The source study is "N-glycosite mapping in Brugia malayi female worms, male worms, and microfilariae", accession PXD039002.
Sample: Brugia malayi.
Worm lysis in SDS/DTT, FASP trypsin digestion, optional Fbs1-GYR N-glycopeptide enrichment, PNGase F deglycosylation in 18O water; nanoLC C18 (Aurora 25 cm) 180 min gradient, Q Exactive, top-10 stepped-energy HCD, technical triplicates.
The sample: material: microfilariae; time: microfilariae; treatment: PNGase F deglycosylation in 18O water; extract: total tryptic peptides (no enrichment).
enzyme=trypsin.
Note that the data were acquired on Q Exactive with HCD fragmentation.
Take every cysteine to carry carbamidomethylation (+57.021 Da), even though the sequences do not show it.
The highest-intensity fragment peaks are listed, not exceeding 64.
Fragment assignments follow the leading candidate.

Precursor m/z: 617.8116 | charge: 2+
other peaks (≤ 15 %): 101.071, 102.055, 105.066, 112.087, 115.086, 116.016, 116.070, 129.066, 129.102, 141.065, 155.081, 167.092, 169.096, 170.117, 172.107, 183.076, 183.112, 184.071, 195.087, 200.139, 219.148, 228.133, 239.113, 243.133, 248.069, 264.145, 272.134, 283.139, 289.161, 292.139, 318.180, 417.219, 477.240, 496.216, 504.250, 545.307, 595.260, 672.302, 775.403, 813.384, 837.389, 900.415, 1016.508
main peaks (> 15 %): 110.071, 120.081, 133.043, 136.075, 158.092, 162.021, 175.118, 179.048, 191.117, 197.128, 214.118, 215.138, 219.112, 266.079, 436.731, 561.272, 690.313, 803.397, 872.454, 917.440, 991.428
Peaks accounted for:
- y1, 175.118
- y3, 289.161
- y5, 417.219
- y6, 504.250
- y7, 561.272
- y8, 690.313
- y9, 803.397
- y10, 917.440
- y11, 1016.508
- b2, 219.112
- b3, 318.180
- b5, 545.307
- y1-NH3, 158.092
- y3-NH3, 272.134
- y8-H2O, 672.302
- y10-NH3, 900.415
- a2, 191.117
- internal-GA-CO, 101.071
- internal-GA, 129.066
- internal-NL-CO, 200.139
- internal-VN, 214.118
- internal-LE-CO, 215.138
- internal-NL, 228.133
- internal-LE, 243.133
- immonium E, 102.055
- immonium R-NH3, 112.087
- immonium F, 120.081
Rank 1: AFVNLEGSGAGGR
Match confidence: very high
Chemical formula: C52H83N17O18; Calculated mass: 1233.6102 Da; Mass error: -1.3 ppm; Explained intensity: 52%; Backbone bonds with an ion: 9 of 12; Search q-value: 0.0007; Protein: FXNA-like protease (Bm1828, A0A0H5SIY5); Residues: 246-258; Species: Brugia malayi; Order not fixed by the main ion series: A1-F2, G9-A10